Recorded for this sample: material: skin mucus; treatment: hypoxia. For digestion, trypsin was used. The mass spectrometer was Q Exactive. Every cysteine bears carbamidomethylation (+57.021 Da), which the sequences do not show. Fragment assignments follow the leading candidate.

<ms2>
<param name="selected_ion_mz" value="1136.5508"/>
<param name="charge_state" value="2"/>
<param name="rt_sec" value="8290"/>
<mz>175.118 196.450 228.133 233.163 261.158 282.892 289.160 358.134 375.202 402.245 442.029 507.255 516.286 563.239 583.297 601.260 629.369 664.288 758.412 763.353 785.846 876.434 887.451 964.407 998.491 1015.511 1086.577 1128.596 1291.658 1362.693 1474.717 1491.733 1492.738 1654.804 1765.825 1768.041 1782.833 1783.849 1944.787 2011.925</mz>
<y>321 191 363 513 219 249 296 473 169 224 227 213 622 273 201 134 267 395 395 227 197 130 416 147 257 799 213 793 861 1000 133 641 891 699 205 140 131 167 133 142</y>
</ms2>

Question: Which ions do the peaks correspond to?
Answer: y1 175.118 | y2 289.160 | y3 402.245 | y4 516.286 | y5 629.369 | y6 758.412 | y7 887.451 | y8 1015.511 | y9 1128.596 | y10 1291.658 | y11 1362.693 | y12 1491.733 | y13 1654.804 | y16 2011.925 | b2 261.158 | b3 375.202 | y8-NH3 998.491 | y12-NH3 1474.717 | y14-NH3 1765.825 | b5-NH3 601.260 | b8-NH3 964.407 | a2 233.163 | internal-IN 228.133 | internal-NDQ 358.134 | y12 M+1 1492.738

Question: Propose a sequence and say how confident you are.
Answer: FINDQYEAYLQEEININR
Confidence: 0.99

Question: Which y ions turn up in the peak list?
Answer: y1, y2, y3, y4, y5, y6, y7, y8, y9, y10, y11, y12, y13 and y16.

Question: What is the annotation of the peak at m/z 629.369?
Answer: m/z 629.369 represents y5, namely the last 5 residues (ININR), charge 1+.

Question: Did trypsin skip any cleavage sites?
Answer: It has none.